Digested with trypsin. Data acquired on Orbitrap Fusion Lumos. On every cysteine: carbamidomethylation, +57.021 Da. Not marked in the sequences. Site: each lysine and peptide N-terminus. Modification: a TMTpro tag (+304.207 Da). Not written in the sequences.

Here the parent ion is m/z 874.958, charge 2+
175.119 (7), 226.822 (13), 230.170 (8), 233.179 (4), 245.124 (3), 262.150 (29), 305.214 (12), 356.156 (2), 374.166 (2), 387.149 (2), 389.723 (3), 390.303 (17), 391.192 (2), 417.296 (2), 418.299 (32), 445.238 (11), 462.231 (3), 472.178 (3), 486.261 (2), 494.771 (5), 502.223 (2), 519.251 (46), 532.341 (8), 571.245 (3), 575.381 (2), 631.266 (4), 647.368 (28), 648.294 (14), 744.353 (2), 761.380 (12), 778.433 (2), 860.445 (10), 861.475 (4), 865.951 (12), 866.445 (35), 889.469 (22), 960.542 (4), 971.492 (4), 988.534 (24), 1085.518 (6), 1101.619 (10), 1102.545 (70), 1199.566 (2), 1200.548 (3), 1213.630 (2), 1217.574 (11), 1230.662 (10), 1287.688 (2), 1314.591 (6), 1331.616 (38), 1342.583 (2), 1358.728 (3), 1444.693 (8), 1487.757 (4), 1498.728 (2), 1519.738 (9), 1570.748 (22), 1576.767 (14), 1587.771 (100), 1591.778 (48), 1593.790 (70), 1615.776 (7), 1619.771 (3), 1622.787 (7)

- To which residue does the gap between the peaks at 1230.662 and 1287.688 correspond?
  With a residue mass of 57.021, glycine (G) matches the gap of 57.026.

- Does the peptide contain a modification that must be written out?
  No, nothing to report.

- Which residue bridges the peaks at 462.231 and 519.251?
  The distance between the peaks is 57.020, which fits the residue mass of glycine (G), 57.021.

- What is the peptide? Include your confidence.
  INDNQVIEGAESR
Assignment confidence: 99%

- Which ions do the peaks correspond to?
  175.119 [y1] | 245.124 [y2-NH3] | 262.150 [y2] | 305.214 [cleaved tag] | 374.166 [y3-NH3] | 387.149 [internal-EGAE] | 390.303 [a1] | 391.192 [y3] | 418.299 [b1] | 462.231 [y4] | 472.178 [internal-NDNQ] | 502.223 [y5-NH3] | 519.251 [y5] | 532.341 [b2] | 631.266 [y6-NH3] | 647.368 [b3] | 648.294 [y6] | 744.353 [y7-NH3] | 761.380 [y7] | 860.445 [y8] | 861.475 [a5] | 865.951 [parent-H2O++] | 866.445 [parent-NH3++] | 889.469 [b5] | 960.542 [a6] | 988.534 [b6] | 1085.518 [y10-NH3] | 1101.619 [b7] | 1102.545 [y10] | 1199.566 [y11-H2O] | 1200.548 [y11-NH3] | 1213.630 [b8-NH3] | 1217.574 [y11] | 1230.662 [b8] | 1287.688 [b9] | 1314.591 [y12-NH3] | 1331.616 [y12] | 1358.728 [b10] | 1487.757 [b11]

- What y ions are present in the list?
  y1, y2, y3, y4, y5, y6, y7, y8, y10, y11 and y12.

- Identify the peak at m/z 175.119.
  m/z 175.119 is due to y1, that is, the last residue (R), charge 1+.